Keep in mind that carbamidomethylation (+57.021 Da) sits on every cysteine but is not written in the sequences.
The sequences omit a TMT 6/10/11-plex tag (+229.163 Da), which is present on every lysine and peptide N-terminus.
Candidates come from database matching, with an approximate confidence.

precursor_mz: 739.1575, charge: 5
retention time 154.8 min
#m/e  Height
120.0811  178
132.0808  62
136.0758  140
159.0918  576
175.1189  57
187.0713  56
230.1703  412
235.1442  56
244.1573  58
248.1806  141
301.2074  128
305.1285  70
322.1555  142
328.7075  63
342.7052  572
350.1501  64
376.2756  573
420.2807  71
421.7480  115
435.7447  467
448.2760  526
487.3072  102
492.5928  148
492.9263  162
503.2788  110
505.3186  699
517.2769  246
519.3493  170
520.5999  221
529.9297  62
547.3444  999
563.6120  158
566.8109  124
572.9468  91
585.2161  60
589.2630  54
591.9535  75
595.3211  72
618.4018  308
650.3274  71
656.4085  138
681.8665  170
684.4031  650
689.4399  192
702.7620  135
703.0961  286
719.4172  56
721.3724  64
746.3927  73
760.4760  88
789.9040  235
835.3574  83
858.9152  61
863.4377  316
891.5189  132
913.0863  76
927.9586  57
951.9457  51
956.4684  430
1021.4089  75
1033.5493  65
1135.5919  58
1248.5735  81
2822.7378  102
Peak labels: 376.2756 -> y1 +K | 505.3186 -> y2 +E | 618.4018 -> y3 +L | 689.4399 -> y4 +A | 760.4760 -> y5 +A | 891.5189 -> y6 +M | 1135.5919 -> y8 +ED | 681.8665 -> y10 2+ +AR | 746.3927 -> y11 2+ +E | 789.9040 -> y12 2+ +S | 863.4377 -> y13 2+ +F | 927.9586 -> y14 2+ +E | 956.4684 -> y15 2+ +G | 301.2074 -> b1 +A | 448.2760 -> b2 +F | 547.3444 -> b3 +V | 684.4031 -> b4 +H | 342.7052 -> b4 2+ | 435.7447 -> b5 2+ +W | 1033.5493 -> b6 +Y | 517.2769 -> b6 2+ | 566.8109 -> b7 2+ +V | 595.3211 -> b8 2+ +G | 487.3072 -> y2-H2O | 244.1573 -> y2-H2O 2+ | 420.2807 -> a2 | 519.3493 -> a3 | 656.4085 -> a4 | 187.0713 -> int. GE | 322.1555 -> int. WY-CO | 350.1501 -> int. WY | 120.0811 -> imm F | 136.0758 -> imm Y | 159.0918 -> imm W | 230.1703 -> intact tag
Rank 1: AFVHWYVGEGM(+15.99)EEGEFSEAREDMAALEK (99%)
Molecular formula: C158[13C]8H245N37[15N]2O52S2
Calculated mass: 3690.7376 Da
Explained intensity: 77%
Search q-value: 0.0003

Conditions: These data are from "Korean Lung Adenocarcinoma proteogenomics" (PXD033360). Sample species: Homo sapiens. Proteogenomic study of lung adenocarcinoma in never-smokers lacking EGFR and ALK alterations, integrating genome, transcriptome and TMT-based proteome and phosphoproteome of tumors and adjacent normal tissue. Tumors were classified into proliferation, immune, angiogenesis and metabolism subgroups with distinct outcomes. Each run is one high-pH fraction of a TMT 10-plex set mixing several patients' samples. Conditions of this sample: material: lung tissue; clinical group: never-smoker lung adenocarcinoma without EGFR or ALK alteration; extract: tryptic peptides, high-pH reversed-phase fraction, global proteome; fraction: 15. Cleavage enzyme: trypsin. Data were collected with HCD fragmentation on Q Exactive.